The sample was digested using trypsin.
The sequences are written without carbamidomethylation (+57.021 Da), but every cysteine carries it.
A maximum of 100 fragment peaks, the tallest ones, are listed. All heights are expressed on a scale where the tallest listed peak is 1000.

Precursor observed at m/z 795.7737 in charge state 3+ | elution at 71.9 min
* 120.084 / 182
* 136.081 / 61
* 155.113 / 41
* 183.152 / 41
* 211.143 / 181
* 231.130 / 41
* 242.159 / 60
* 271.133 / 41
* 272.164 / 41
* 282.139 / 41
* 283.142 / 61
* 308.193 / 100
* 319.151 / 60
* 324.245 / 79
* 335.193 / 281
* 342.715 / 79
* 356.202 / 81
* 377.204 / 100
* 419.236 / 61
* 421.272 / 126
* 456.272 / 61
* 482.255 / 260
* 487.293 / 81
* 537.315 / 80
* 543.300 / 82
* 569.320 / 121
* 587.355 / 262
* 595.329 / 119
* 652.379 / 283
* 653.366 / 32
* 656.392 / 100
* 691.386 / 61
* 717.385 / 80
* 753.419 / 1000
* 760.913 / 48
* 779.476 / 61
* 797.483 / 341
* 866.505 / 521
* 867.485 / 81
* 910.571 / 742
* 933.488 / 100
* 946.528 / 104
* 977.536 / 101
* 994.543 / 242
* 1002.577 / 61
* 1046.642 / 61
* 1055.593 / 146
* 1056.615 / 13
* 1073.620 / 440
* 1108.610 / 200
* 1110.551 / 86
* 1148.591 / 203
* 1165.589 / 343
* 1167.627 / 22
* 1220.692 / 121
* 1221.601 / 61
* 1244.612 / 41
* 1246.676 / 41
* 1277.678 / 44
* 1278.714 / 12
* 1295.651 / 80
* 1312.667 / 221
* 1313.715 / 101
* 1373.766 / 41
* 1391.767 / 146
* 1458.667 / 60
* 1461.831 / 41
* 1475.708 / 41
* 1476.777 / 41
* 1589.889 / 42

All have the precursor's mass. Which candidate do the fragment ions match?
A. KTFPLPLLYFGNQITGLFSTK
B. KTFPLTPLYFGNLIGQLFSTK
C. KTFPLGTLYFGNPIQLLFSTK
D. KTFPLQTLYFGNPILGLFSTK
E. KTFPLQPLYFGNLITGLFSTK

Which one? A, KTFPLPLLYFGNQITGLFSTK.

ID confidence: 0.99
Annotation: y7+ 753.42 | b8+ 910.57 | y8+ 866.51 | b9+ 1073.62 | y11+ 1165.59 | b7+ 797.48 | y6+ 652.38 | y3+ 335.19 | b5+ 587.36 | y4+ 482.26 | y9+ 994.54 | y12+ 1312.67 | y11-NH3+ 1148.59 | y10+ 1108.61 | int(PL) 211.14 | b9-H2O+ 1055.59 | b12+ 1391.77 | int(PLPL) 421.27 | b5-H2O+ 569.32 | b10+ 1220.69 | y5+ 595.33 | y9-NH3+ 977.54 | int(PLP) 308.19 | b3+ 377.20 | int(PLLY) 487.29 | b15++ 867.49 | b9++ 537.32 | y12-NH3+ 1295.65 | b6++ 342.72 | b7-H2O+ 779.48 | b4-H2O+ 456.27 | y13-NH3+ 1458.67 | b11+ 1277.68 | y2-NH3+ 231.13 | b12-H2O+ 1373.77 | y13+ 1475.71 | b9-NH3+ 1056.62